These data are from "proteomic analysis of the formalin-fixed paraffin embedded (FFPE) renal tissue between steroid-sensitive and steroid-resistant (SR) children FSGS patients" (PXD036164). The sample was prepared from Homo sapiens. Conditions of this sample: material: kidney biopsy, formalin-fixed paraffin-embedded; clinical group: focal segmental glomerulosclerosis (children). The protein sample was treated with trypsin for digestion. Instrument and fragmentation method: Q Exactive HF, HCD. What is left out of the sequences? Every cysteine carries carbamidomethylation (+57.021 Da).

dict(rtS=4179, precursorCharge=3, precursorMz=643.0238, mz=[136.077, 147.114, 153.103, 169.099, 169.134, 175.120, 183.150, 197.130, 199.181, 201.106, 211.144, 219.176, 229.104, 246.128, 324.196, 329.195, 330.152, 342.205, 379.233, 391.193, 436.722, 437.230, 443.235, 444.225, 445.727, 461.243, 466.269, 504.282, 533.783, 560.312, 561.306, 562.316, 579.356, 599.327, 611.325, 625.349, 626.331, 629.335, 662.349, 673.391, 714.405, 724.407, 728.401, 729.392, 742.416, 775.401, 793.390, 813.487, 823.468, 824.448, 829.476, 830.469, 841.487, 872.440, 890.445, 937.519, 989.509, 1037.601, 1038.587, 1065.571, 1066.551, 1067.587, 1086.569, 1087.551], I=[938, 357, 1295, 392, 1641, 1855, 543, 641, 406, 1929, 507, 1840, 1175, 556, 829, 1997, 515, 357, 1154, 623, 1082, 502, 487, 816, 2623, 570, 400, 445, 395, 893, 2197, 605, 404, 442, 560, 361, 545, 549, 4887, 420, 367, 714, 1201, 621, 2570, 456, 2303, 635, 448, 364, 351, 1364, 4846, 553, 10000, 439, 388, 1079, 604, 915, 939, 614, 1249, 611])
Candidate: LPAPLSYVPVPMTGLTDR, probability 0.99
Modifications: none
Formula: C88H143N21O25S
Calculated monoisotopic mass: 1926.0285 Da
Error: +10.9 ppm
Cleavages seen: 13 of 17
Protein match: UDP-glucuronosyltransferase 2A3 (UGT2A3, Q6UWM9)
Taxon: Homo sapiens
Order not shown by the fragments: L1-P2, A3-P4, L5-S6, T16-D17
Peak annotations:
136.077	immonium Y
169.099	internal PA
169.134	internal VP-CO
175.120	y1
183.150	a2
197.130	internal VP
201.106	internal PM-CO
211.144	b2
229.104	internal PM
330.152	internal PMT
379.233	b4
391.193	y3
436.722	y8-H2O(2+)
445.727	y8(2+)
461.243	internal PLSY
466.269	internal PAPLS
504.282	y4
560.312	internal PLSYV
561.306	y5
579.356	b6
629.335	internal PAPLSY
662.349	y6
724.407	b7-H2O
742.416	b7
793.390	y7
813.487	a8
823.468	b8-H2O
841.487	b8
872.440	y8-H2O
890.445	y8
989.509	y9
1037.601	b10
1086.569	y10